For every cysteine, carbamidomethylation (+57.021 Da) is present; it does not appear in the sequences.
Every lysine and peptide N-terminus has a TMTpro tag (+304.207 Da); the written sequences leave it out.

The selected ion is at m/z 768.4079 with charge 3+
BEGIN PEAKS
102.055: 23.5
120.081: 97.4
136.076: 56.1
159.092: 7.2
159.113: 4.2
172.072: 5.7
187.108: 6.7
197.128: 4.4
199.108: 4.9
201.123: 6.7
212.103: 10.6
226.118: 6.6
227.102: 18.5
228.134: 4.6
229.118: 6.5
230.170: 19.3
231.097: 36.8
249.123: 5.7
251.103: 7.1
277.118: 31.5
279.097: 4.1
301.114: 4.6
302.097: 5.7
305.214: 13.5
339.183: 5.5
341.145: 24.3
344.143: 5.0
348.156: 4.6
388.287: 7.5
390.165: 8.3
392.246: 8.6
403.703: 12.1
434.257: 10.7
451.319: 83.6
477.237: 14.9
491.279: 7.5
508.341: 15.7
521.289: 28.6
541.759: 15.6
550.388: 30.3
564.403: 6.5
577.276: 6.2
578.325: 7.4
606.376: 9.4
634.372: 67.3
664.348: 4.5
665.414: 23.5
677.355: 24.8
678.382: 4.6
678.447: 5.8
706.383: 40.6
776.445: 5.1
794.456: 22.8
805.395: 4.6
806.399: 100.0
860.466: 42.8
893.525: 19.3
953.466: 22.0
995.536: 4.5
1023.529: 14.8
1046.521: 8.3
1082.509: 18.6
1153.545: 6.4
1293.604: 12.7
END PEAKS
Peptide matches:
1. EGWEFEAASVVEDVK (0.99)
PTMs: only the fixed ones
Formula: C92[13C]14H161N19[15N]4O33
Calculated mass: 2302.1978 Da
Matched intensity: 52%
Cleavages seen: 12 of 14
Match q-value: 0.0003
Precursor neutral mass: 2302.202 Da
Order taken from the database: A8-V10
Peak labels:
- imm. E, 102.06
- imm. F, 120.08
- imm. W, 159.09
- SV-CO internal, 159.11
- SV internal, 187.11
- VE-CO internal, 201.12
- VE internal, 229.12
- EF-CO internal, 249.12
- EF internal, 277.12
- cleaved tag, 305.21
- VED internal, 344.14
- FEA internal, 348.16
- b1, 434.26
- y1, 451.32
- b2, 491.28
- y2, 550.39
- y3, 665.41
- b3, 677.36
- y4-H2O, 776.45
- y4, 794.46
- b4, 806.40
- y5, 893.53
- b5, 953.47
- b6, 1082.51
- b7, 1153.55
- b9-H2O, 1293.60

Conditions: The sample comes from Arabidopsis thaliana. Sample details: material: seedlings; medium: MS solid medium. Digestion was done with trypsin. Fragment spectra were generated by HCD and measured on Q Exactive HF.